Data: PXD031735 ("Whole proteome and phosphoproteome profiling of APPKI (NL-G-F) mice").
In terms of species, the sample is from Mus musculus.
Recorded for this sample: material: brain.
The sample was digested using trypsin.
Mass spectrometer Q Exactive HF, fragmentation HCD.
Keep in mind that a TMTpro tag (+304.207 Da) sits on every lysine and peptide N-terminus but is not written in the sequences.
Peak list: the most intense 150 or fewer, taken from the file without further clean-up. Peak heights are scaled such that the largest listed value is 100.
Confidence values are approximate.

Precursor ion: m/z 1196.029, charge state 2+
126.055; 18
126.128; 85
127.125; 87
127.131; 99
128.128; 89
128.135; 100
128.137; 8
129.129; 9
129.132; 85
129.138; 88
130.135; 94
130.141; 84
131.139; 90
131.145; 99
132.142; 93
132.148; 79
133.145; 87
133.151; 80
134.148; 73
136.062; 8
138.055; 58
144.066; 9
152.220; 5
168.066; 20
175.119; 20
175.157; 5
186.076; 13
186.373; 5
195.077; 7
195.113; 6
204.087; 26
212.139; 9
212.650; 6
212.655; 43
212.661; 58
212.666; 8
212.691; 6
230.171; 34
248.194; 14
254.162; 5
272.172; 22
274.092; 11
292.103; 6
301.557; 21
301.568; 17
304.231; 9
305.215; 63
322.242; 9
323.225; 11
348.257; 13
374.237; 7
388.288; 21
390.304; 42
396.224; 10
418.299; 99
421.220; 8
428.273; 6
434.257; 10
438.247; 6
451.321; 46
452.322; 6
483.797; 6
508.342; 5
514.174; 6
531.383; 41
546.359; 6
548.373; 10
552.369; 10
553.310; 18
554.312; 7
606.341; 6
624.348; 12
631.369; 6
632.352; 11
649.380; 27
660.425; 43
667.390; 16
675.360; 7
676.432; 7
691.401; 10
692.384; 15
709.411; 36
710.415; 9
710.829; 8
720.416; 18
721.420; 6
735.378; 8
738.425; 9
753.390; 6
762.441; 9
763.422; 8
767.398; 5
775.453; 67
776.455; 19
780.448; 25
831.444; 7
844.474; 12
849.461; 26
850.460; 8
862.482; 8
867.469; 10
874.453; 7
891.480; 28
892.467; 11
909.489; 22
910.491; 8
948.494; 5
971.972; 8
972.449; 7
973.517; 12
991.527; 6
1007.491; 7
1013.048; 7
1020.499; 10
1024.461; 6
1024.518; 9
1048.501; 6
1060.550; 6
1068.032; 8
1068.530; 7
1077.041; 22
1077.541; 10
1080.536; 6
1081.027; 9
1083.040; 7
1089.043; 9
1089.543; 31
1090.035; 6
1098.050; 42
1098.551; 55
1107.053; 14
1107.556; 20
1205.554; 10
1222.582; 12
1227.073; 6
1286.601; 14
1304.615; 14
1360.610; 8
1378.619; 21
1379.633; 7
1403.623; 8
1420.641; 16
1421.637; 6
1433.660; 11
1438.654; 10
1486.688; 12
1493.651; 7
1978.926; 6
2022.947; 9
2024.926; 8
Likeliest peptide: LLEDS(+79.97)ES(+79.97)EDEAPPSRPR (very strong)
Molecular formula: C87[13C]7H154N24[15N]2O42P2; Theoretical neutral mass: 2390.0365 Da; Matched intensity: 61%; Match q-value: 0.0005; Observed mass: 2390.043 Da
Assigned peaks:
* 128.135 = reporter ion
* 127.131 = reporter ion
* 418.299 = b1
* 131.145 = reporter ion
* 130.135 = reporter ion
* 132.142 = reporter ion
* 131.139 = reporter ion
* 128.128 = reporter ion
* 129.138 = reporter ion
* 133.145 = reporter ion
* 127.125 = reporter ion
* 129.132 = reporter ion
* 126.128 = reporter ion
* 130.141 = reporter ion
* 133.151 = reporter ion
* 132.148 = reporter ion
* 134.148 = reporter ion
* 775.453 = b4
* 305.215 = whole tag
* 660.425 = b3
* 390.304 = a1
* 531.383 = b2
* 709.411 = y6
* 891.480 = y8-18
* 780.448 = y7
* 272.172 = y2
* 909.489 = y8
* 175.119 = y1
* 776.455 = b4 13C
* 692.384 = y6-17
* 973.517 = b6-98
* 844.474 = b5-98
* 1222.582 = y11-98
* 892.467 = y8-17
* 691.401 = y6-18
* 710.415 = y6 13C
* 129.129 = reporter ion
* 762.441 = y7-18
* 1024.518 = y9
* 763.422 = y7-17
* 128.137 = reporter ion
* 910.491 = y8 13C
* 1007.491 = y9-17
* 428.273 = y3
* 438.247 = PPSR internal
* 254.162 = y2-18